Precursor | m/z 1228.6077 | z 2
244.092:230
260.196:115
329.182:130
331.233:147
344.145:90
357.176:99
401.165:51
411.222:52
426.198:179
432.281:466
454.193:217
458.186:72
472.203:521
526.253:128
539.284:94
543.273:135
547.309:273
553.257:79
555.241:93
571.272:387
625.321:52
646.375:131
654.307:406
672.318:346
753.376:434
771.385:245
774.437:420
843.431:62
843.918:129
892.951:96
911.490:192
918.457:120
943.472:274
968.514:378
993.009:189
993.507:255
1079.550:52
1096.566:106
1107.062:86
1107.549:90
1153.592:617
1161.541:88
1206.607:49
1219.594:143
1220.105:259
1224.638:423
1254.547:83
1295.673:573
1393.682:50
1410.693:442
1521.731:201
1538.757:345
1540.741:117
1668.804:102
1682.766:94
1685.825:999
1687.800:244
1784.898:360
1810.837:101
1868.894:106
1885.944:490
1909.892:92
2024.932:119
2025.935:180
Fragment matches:
244.092 → b3
260.196 → y2
329.182 → a4
331.233 → y3
344.145 → DLD internal
357.176 → b4
401.165 → GDLD internal
432.281 → y4
454.193 → b5-H2O
472.203 → b5
543.273 → a6
547.309 → y5
553.257 → b6-H2O
571.272 → b6
646.375 → y6
654.307 → b7-H2O
672.318 → b7
753.376 → b8-H2O
771.385 → b8
774.437 → y8
892.951 → y18++
911.490 → y9
918.457 → b9
943.472 → y19++
968.514 → y10
993.009 → y20++
993.507 → y20++ isotope
1079.550 → y11-NH3
1096.566 → y11
1107.062 → y22++
1153.592 → y12
1161.541 → b11
1206.607 → y13-H2O
1219.594 → prec-H2O++
1220.105 → prec-NH3++
1224.638 → y13
1295.673 → y14
1393.682 → y15-NH3
1410.693 → y15
1521.731 → y16-NH3
1538.757 → y16
1668.804 → y17-NH3
1682.766 → b17
1685.825 → y17
1784.898 → y18
1810.837 → b19
1868.894 → y19-NH3
1885.944 → y19
1909.892 → b20
2024.932 → b21
2025.935 → b21 isotope
Ranking:
* AGDLDVTVFQDAAGQGHGAVDTALK, probability 0.99
Modified residues: none | Matched intensity: 90% | Bond coverage: 20 of 24 | Measured neutral mass: 2455.201 Da

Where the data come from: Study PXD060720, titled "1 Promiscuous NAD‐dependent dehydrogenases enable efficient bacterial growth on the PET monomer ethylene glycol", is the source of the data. The sample was prepared from Paracoccus denitrificans SD1. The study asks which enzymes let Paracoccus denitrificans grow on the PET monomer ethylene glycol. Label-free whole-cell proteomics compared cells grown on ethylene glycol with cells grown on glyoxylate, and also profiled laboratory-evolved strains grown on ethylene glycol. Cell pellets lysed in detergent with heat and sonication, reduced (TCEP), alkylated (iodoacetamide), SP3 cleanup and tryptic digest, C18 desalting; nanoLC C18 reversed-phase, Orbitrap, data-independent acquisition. Experimental condition: material: cells. Protease for the digest: trypsin. Precursors were fragmented using HCD; instrument: Orbitrap Exploris 480.